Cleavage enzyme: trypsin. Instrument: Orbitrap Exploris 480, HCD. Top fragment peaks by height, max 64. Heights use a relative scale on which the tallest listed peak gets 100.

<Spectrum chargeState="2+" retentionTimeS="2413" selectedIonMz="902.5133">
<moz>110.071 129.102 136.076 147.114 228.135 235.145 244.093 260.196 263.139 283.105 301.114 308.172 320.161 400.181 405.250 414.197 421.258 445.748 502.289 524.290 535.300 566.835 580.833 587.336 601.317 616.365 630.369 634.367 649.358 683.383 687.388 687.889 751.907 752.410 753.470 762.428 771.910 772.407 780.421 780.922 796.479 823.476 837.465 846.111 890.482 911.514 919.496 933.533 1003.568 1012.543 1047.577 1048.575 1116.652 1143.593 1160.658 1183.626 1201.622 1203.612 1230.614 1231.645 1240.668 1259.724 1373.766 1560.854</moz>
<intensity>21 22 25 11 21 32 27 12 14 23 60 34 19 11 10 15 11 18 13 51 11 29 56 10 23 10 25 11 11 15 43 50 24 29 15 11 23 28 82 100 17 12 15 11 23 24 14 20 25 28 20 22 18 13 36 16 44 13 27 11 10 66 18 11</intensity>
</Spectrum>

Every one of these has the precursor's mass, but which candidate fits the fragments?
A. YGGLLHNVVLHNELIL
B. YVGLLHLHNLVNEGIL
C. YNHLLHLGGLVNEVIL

B
b and y ions matched in the spectrum: 1 for A, 15 for B and 2 for C.

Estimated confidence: near certain
Matched peaks:
ion	m/z
b14++ iso1	780.922
b14++	780.421
b11	1259.724
int(NEG)	301.114
b10++	580.833
b9++	524.290
b12++ iso1	687.889
b12++	687.388
b10	1160.658
a2	235.145
b13++ iso1	752.410
b14-NH3++ iso1	772.407
b11++	630.369
immonium Y	136.076
b13++	751.907
int(NEG-H2O)	283.105
b14-NH3++	771.910
b9 iso1	1048.575
immonium H	110.071
b9	1047.577
b8	933.533
b3	320.161
b12	1373.766
b7	796.479
int(NEGI)	414.197
b6	683.383
b2	263.139
int(VNEG)	400.181
y11-H2O	1240.668
Apparently also in the isolation window: VAHINVQQLLQEMPAMKQADAELK, 3+, precursor 902.48. Ions: y1 147.114, y2 260.196, b3 308.172, b4 421.258, b5 535.300, b6 634.367, b7 762.428, b8 890.482, b9 1003.568, b10 1116.652, y11 1201.622